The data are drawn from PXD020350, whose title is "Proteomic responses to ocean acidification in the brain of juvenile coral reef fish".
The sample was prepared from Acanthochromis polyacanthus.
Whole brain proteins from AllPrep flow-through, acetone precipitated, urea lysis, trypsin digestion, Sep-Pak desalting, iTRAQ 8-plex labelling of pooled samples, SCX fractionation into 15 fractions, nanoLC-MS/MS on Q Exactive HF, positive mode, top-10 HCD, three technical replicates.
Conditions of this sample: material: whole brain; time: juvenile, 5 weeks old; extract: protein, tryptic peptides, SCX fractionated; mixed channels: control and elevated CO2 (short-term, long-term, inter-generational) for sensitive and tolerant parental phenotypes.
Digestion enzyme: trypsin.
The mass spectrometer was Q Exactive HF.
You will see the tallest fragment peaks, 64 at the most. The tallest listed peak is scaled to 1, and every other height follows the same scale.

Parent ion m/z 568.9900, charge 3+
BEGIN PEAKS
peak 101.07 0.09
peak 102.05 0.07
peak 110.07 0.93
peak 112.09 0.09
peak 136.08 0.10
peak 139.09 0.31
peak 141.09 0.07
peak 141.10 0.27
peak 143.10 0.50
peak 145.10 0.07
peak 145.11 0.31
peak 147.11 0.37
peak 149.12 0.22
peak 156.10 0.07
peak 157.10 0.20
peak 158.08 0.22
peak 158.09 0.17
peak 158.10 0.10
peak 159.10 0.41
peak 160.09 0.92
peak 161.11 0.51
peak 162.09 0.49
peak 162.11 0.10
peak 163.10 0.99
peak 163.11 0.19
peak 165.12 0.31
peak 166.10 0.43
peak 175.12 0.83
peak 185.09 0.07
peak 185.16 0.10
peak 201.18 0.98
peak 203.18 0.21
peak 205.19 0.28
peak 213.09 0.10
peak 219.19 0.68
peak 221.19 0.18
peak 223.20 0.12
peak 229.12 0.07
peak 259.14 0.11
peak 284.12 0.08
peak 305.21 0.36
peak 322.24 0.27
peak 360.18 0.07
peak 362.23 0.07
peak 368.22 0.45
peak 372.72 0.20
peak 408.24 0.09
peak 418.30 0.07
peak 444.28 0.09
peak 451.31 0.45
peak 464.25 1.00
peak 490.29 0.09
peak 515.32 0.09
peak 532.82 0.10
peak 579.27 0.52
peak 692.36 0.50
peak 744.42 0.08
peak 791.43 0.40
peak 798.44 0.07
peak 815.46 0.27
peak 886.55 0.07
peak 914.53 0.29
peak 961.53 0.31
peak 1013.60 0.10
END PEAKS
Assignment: (+304.21)-RAPDAVVIDSTTR
Match confidence: 0.99
Calculated mass: 1703.9473 Da
Error: +0.5 ppm
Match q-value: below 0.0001
Observed mass: 1703.948 Da
Stretches of unproven order: R1-D4, S10-T12
Annotated peaks: 112.09 imm R-NH3 | 158.09 y(1)-NH3 | 175.12 y(1) | 259.14 y(2)-NH3 | 284.12 int. APD | 305.21 whole tag | 360.18 y(3)-NH3 | 372.72 b(4)^2 | 408.24 b(5)^2 | 464.25 y(4) | 515.32 b(2)-NH3 | 579.27 y(5) | 692.36 y(6) | 744.42 b(4) | 791.43 y(7) | 798.44 b(5)-NH3 | 815.46 b(5) | 914.53 b(6) | 961.53 y(9) | 1013.60 b(7)